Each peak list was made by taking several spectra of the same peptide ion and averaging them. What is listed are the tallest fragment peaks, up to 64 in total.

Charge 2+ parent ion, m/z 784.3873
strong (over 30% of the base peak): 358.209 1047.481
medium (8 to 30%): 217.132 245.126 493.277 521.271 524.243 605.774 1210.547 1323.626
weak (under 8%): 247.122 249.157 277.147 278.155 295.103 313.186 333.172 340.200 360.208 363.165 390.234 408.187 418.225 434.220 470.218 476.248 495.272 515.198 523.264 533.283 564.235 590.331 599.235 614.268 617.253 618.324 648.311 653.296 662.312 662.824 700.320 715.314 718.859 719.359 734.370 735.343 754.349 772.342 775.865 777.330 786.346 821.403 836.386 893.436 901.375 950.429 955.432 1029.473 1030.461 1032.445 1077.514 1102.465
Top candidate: MLLYPNTSDVTGEK
Confidence in the match: near certain, 99%
Mods: none
Molecular formula: C68H110N16O24S
Matched intensity: 85%
Cleavages seen: 11 of 13
Order taken from the database: G12-K14
Matched peaks:
- 217.13: a2
- 245.13: b2
- 249.16: int LY-CO
- 277.15: int LY
- 333.17: y3
- 340.20: b3-H2O
- 358.21: b3
- 390.23: int LLY
- 434.22: y4
- 493.28: a4
- 515.20: int PNTSD
- 521.27: b4
- 524.24: y10++
- 533.28: y5
- 590.33: a5
- 605.77: y11++
- 614.27: int PNTSDV
- 618.32: b5
- 648.31: y6
- 662.31: y12++
- 662.82: y12++ M+1
- 718.86: y13++
- 719.36: y13++ M+1
- 735.34: y7
- 775.87: p-NH3++
- 836.39: y8
- 950.43: y9
- 1029.47: y10-H2O
- 1030.46: y10-NH3
- 1047.48: y10
- 1210.55: y11
- 1323.63: y12

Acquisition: Species: Zea mays. The data were collected using CID fragmentation.